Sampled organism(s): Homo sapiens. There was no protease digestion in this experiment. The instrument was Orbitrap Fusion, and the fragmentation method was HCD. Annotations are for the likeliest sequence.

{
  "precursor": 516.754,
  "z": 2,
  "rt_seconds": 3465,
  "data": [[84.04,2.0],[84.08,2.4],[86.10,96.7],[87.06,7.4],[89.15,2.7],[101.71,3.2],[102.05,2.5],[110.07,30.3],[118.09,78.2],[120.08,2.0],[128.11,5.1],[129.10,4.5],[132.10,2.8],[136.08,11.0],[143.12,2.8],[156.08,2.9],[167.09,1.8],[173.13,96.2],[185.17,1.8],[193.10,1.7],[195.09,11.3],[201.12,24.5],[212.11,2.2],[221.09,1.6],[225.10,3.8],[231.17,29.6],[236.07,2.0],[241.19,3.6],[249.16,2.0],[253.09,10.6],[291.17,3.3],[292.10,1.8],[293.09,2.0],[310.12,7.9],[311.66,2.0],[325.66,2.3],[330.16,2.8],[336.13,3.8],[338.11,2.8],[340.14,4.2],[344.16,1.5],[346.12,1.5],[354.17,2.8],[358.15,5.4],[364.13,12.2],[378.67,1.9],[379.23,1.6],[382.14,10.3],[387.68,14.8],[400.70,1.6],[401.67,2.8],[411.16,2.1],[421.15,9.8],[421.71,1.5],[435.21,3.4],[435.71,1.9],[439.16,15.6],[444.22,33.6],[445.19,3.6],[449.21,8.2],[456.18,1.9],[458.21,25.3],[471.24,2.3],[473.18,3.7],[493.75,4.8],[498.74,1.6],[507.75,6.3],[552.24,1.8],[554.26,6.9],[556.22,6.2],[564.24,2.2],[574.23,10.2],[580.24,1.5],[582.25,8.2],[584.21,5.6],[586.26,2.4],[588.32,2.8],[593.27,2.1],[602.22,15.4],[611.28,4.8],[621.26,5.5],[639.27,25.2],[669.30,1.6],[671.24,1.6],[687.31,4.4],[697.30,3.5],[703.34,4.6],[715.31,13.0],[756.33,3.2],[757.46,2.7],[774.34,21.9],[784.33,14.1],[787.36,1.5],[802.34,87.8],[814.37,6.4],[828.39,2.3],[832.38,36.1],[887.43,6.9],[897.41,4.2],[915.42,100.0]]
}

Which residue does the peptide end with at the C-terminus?
Valine, written V.

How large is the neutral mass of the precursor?
It is 1031.493 Da, since (m/z − 1.00728) × 2 gives that value.

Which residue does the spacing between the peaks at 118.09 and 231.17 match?
Observed difference: 113.08. Matching residue: leucine or isoleucine (L/I). Residue mass: 113.08.

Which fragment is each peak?
84.04 immonium E-H2O; 86.10 immonium L/I; 102.05 immonium E; 110.07 immonium H; 118.09 y1; 136.08 immonium Y; 167.09 int(HG-CO); 173.13 a2; 193.10 int(GY-CO); 195.09 int(HG); 201.12 b2; 221.09 int(GY); 225.10 int(DH-CO); 231.17 y2; 253.09 int(DH); 310.12 int(DHG); 358.15 int(HGY); 364.13 int(EDH-H2O); 382.14 int(EDH); 401.67 b7++; 439.16 int(EDHG); 449.21 b8-H2O++; 458.21 b8++; 471.24 int(HGYL); 473.18 int(DHGY); 507.75 parent-H2O++; 554.26 a5; 564.24 b5-H2O; 582.25 b5; 588.32 y5; 611.28 a6; 621.26 b6-H2O; 639.27 b6; 703.34 y6; 774.34 a7; 784.33 b7-H2O; 802.34 b7; 814.37 y7-H2O; 832.38 y7; 887.43 a8; 897.41 b8-H2O; 915.42 b8

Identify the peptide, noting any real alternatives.
SLEDHGYLV
Confidence in the match: high, 99%

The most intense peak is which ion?
m/z 915.42 is due to b8, that is, the first 8 residues (SLEDHGYL), charge 1+.

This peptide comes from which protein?
Protein RRP5 homolog (PDCD11, Q14690), residues 196 to 204.

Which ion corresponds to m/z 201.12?
The annotation at m/z 201.12 is b2, which stands for the first 2 residues (SL), charge 1+.

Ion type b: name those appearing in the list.
b2, b5, b6, b7 and b8.